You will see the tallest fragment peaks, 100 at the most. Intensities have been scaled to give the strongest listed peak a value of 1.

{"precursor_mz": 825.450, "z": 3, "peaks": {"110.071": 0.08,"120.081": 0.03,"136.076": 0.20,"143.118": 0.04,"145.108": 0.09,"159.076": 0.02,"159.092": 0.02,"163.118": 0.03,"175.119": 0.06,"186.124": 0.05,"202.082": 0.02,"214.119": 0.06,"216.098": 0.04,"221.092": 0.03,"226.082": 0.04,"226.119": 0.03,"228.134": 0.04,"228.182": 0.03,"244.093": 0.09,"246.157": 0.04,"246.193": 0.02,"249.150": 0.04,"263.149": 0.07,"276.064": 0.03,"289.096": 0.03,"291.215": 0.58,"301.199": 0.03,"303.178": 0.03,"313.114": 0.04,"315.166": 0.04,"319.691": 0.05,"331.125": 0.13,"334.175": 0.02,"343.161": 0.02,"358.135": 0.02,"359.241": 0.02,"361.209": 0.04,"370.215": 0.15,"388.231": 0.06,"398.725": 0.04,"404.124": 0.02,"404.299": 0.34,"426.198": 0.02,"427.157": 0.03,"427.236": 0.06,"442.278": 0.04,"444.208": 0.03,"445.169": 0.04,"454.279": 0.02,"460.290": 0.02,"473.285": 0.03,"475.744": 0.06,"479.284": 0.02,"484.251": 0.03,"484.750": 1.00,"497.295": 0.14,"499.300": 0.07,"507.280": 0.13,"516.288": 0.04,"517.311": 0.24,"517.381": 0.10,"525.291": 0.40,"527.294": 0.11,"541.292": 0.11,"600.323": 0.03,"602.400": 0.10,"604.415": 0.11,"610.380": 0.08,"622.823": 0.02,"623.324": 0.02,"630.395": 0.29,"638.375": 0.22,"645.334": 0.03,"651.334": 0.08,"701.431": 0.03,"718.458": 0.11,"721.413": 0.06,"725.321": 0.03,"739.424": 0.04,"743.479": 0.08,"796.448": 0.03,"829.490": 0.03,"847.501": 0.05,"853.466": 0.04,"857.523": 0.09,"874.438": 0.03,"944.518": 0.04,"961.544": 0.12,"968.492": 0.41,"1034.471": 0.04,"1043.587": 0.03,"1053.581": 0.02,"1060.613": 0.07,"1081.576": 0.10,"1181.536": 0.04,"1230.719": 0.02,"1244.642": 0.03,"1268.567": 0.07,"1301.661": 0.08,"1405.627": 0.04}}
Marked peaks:
110.071  immonium H
136.076  immonium Y
145.108  intact tag
159.076  int TG
186.124  int VN-CO
202.082  int NS
214.119  int VN
216.098  int TGG
221.092  int YG
226.082  int NE-H2O
244.093  int NE
263.149  b4++
291.215  y1
301.199  b2
313.114  int ENS-H2O
315.166  int NSL
319.691  b5++
331.125  int ENS
334.175  int IYG
343.161  int VNE
358.135  int NEN
361.209  b6-H2O++
370.215  b6++
388.231  b3
398.725  b7++
404.299  y2
427.236  b8++
444.208  int ENSL
445.169  int NENS
475.744  b9-H2O++
484.750  b9++
497.295  a4
507.280  b4-H2O
517.381  y3
525.291  b4
541.292  b10++
604.415  y4
610.380  a5
622.823  b11++
623.324  b11++ M+1
638.375  b5
651.334  b12++
701.431  y5-NH3
718.458  y5
721.413  b6-H2O
739.424  b6
796.448  b7
829.490  y6-H2O
847.501  y6
853.466  b8
944.518  y7-NH3
961.544  y7
968.492  b9
1043.587  y8-NH3
1053.581  a10
1060.613  y8
1081.576  b10
1230.719  y10
1244.642  b11
1301.661  b12
What it could be:
#1 (+144.10)-VGSHITGGDIYGIVNENSLIK(+144.10) - 0.99
Mods: an iTRAQ 4-plex tag on the N-terminus and an iTRAQ 4-plex tag on K21
Share of listed intensity explained: 75%
Bond coverage: 19 of 20
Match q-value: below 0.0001
Protein's organism: Mus musculus
Neutral mass: 2473.328 Da
Order taken from the database: V1-G2

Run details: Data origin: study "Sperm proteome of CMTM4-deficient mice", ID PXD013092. The sample comes from Mus musculus. Enzyme used for proteolysis: trypsin. Note that the instrument was Q Exactive.